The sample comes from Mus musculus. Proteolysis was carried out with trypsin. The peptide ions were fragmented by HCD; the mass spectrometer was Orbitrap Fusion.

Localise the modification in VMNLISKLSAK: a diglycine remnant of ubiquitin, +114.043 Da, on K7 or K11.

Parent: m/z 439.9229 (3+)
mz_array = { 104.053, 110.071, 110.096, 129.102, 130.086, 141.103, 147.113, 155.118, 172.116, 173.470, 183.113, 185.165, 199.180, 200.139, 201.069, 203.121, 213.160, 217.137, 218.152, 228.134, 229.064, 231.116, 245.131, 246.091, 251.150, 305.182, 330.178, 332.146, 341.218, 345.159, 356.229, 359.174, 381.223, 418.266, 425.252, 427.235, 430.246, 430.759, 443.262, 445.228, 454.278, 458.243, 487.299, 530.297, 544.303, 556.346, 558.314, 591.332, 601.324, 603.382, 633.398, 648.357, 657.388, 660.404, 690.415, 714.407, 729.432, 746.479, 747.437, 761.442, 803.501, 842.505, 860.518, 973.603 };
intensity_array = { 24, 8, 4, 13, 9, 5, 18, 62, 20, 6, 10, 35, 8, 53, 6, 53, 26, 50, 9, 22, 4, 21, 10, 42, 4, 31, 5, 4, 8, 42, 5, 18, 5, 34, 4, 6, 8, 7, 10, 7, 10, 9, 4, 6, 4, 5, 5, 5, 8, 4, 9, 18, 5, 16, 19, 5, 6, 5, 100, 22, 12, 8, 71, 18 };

The position is K7, as in VMNLISK(gg)LSAK. y1 at 147.113, y3 at 305.182 and y4 at 418.266: consistent with K7, not with K11.

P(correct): 0.99
Fragment annotation:
immonium M	104.053
y1-H2O	129.102
y1-NH3	130.086
y1	147.113
y2-H2O	200.139
a2	203.121
y2	218.152
internal NL	228.134
b2	231.116
internal MN	246.091
y3	305.182
internal SK(gg)	330.178
internal NLI	341.218
b3	345.159
internal K(gg)L	356.229
internal MNL	359.174
y4	418.266
internal ISK(gg)-H2O	425.252
a4	430.246
y7^2	430.759
internal ISK(gg)	443.262
b4	458.243
internal SK(gg)LS	530.297
internal LISK(gg)	556.346
y5	660.404
y6-H2O	729.432
y6	747.437
y7-H2O	842.505
y7	860.518
y8	973.603